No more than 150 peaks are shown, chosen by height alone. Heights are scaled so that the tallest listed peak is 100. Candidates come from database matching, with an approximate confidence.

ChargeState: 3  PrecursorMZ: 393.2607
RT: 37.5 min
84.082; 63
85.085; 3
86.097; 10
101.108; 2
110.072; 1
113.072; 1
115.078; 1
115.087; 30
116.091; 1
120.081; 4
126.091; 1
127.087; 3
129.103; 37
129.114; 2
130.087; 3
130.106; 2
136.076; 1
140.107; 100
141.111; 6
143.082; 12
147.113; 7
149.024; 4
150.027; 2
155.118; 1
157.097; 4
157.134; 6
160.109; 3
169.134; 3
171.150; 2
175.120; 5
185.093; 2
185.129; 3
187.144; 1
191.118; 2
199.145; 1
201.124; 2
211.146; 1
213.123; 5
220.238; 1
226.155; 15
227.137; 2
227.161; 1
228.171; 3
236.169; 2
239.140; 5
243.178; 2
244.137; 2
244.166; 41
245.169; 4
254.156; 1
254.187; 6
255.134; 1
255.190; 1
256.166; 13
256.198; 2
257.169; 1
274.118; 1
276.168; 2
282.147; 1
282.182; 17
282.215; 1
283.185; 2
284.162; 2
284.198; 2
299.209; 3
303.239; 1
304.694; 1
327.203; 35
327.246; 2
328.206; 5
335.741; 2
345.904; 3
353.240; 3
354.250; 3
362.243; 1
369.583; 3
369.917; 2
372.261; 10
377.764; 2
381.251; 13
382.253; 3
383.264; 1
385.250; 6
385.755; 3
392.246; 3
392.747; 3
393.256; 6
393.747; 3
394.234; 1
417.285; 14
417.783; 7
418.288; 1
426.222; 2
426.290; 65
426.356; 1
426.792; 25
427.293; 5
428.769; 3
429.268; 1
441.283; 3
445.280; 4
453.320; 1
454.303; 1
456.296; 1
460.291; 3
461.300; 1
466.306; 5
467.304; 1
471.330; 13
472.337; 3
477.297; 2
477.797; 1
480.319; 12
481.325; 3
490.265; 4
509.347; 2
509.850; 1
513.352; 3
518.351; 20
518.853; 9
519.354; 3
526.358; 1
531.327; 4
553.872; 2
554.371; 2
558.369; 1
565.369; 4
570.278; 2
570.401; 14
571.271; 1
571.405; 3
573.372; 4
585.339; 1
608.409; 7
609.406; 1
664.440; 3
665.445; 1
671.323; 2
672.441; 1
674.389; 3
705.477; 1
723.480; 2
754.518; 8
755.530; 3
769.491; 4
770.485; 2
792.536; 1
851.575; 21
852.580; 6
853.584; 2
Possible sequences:
1) AAK[Propionyl]PK[Propionyl]VVKPK [fairly high]
PTMs: propionylation on K3 and propionylation on K5
Elemental formula: C56H100N14O13
Calculated monoisotopic mass: 1176.7594 Da
Error: +0.7 ppm
Matched intensity: 58%
Bonds covered: 9 of 9
Protein match: Histone H1.2 (H1-2, P16403)
Location: 197-206
Protein's organism: Homo sapiens
Precursor neutral mass: 1176.760 Da
Stretches of unproven order: none
Fragment matches:
mz,ion
84.082,imm K-NH3
85.085,imm K-NH3+i
101.108,imm K
115.087,a2
116.091,a2+i
129.103,y1-H2O
130.087,y1-NH3
130.106,y1-H2O+i
143.082,b2
147.113,y1
226.155,y2-H2O
227.137,y2-NH3
227.161,y2-H2O+i
236.169,y4^2
244.166,y2
245.169,y2+i
299.209,a3
304.694,b5^2
327.203,b3
328.206,b3+i
345.904,y8^3
354.250,y3-H2O
369.583,y9^3
369.917,y9^3+i
372.261,y3
377.764,y6^2
381.251,PK[Propionyl]V internal
382.253,PK[Propionyl]V internal+i
383.264,K[Propionyl]VV internal
426.290,y7^2
426.792,y7^2+i
427.293,y7^2+2i
453.320,y4-H2O
454.303,y4-NH3
466.306,K[Propionyl]PK[Propionyl] internal
471.330,y4
472.337,y4+i
480.319,PK[Propionyl]VV internal
481.325,PK[Propionyl]VV internal+i
518.351,y8^2
518.853,y8^2+i
519.354,y8^2+2i
553.872,y9^2
554.371,y9^2+i
565.369,K[Propionyl]PK[Propionyl]V internal
570.401,y5
571.405,y5+i
754.518,y6
851.575,y7
852.580,y7+i
853.584,y7+2i

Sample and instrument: Sample species: Homo sapiens. The study asks how pediatric glioma histone H3.3 mutations (K27M, G34R, G34V) affect histone modifications alongside aberrant DNA repair. U2OS cells expressing SNAP-tagged wild-type or mutant H3.3 were extracted, and histone bands were profiled for post-translational modifications by label-free LC-MS/MS, with solvent blanks included. Conditions of this sample: strain: U2OS; material: cells (histone gel bands from total extract). For digestion, trypsin was used. The instrument in this experiment was Q Exactive HF; ions were fragmented by HCD.